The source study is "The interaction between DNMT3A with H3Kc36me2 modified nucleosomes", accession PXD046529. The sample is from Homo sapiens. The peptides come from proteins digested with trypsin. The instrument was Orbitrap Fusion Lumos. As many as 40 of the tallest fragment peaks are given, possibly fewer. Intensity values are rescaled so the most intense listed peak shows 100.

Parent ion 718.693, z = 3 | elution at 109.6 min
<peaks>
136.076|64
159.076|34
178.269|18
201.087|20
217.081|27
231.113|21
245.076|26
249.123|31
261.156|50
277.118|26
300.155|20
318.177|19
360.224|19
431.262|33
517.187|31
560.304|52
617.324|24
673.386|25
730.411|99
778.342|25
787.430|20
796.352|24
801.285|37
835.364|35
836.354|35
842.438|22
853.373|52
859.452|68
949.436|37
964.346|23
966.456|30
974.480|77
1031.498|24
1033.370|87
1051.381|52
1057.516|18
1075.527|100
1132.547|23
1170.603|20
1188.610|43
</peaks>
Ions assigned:
| m/z | ion |
|---|---|
| 261.156 | y2 |
| 360.224 | y3 |
| 431.262 | y4 |
| 560.304 | y5 |
| 673.386 | y6 |
| 730.411 | y7 |
| 859.452 | y8 |
| 974.480 | y9 |
| 1075.527 | y10 |
| 1188.610 | y11 |
| 277.118 | b2 |
| 853.373 | b6 |
| 966.456 | b7 |
| 1057.516 | y10-H2O |
| 1170.603 | y11-H2O |
| 835.364 | b6-H2O |
| 836.354 | b6-NH3 |
| 949.436 | b7-NH3 |
| 249.123 | a2 |
| 201.087 | internal-EA |
| 217.081 | internal-TD |
| 245.076 | internal-DE |
| 300.155 | internal-LE(cam) |
| 136.076 | imm Y |
Best candidate: EFLE(cam)NYLLTDEGLEAVNK
Reliability: medium, 65%
Alternative assignments: none in contention
Observed mass: 2153.057 Da